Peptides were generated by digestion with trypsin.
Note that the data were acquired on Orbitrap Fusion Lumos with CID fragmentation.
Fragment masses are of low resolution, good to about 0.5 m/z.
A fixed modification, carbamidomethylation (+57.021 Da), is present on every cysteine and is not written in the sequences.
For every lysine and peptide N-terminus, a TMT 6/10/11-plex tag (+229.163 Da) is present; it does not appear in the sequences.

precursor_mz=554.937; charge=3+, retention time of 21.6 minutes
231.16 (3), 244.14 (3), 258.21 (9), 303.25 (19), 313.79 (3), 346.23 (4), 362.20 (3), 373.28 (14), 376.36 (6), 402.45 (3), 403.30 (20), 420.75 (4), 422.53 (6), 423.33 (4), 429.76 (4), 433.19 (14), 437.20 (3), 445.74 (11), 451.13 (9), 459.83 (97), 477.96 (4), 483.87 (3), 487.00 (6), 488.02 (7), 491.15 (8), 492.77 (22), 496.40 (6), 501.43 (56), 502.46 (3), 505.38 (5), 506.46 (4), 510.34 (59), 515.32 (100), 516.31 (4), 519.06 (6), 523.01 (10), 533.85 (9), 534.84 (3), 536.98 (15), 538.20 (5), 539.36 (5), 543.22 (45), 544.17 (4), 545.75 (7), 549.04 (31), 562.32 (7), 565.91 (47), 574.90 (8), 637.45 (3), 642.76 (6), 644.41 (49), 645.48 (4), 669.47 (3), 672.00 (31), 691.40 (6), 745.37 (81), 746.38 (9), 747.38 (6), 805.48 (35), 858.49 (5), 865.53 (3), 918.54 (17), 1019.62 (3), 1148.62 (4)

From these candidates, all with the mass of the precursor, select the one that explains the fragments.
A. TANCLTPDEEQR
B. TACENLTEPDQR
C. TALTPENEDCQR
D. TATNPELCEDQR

Chosen: B (TACENLTEPDQR). The b and y ions that match come to 4 for A, 16 for B, 5 for C and 2 for D.

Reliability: 99%
Peak assignments:
m/z 258.21: y4(2+)
m/z 303.25: y2
m/z 373.28: y6(2+)
m/z 402.45: b2
m/z 403.30: b5(2+)
m/z 429.76: y7(2+)
m/z 459.83: b6(2+)
m/z 487.00: y8(2+)
m/z 501.43: b7-H2O(2+)
m/z 510.34: b7(2+)
m/z 515.32: y4
m/z 516.31: y4 M+1
m/z 549.04: precursor-H2O(3+)
m/z 562.32: b3
m/z 565.91: b8-H2O(2+)
m/z 574.90: b8(2+)
m/z 644.41: y5
m/z 645.48: y5 M+1
m/z 672.00: b10-H2O(2+)
m/z 691.40: b4
m/z 745.37: y6
m/z 746.38: y6 M+1
m/z 805.48: b5
m/z 858.49: y7
m/z 918.54: b6
m/z 1019.62: b7
m/z 1148.62: b8